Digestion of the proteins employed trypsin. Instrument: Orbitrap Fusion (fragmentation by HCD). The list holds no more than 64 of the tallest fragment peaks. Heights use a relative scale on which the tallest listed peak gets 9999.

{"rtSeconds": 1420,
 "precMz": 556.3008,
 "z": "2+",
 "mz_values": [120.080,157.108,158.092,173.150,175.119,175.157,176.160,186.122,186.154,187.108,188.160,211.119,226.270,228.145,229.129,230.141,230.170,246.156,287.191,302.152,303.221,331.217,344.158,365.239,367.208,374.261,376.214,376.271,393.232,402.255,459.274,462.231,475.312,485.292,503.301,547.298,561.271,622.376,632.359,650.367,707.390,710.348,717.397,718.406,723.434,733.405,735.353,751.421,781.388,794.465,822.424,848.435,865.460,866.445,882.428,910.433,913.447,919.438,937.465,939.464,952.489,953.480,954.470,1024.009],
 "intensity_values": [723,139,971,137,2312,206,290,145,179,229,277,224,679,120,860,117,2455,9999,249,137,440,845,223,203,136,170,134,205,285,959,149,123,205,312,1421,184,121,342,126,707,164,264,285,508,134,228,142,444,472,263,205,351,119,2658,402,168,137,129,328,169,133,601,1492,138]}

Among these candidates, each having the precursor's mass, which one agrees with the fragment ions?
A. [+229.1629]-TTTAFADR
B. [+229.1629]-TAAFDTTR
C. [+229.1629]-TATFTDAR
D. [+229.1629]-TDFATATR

C, namely [+229.1629]-TATFTDAR.

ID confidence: 0.99
What each peak is:
120.08  F immonium
157.11  y1-H2O
158.09  y1-NH3
175.12  y1
228.15  y2-H2O
229.13  y2-NH3
230.17  cleaved tag
246.16  y2
303.22  a1
331.22  b1
344.16  y3-NH3
374.26  a2
402.26  b2
462.23  y4
475.31  a3
485.29  b3-H2O
503.30  b3
547.30  precursor-H2O 2+
622.38  a4
632.36  b4-H2O
650.37  b4
710.35  y6
733.41  b5-H2O
751.42  b5
781.39  y7
848.44  b6-H2O
866.45  b6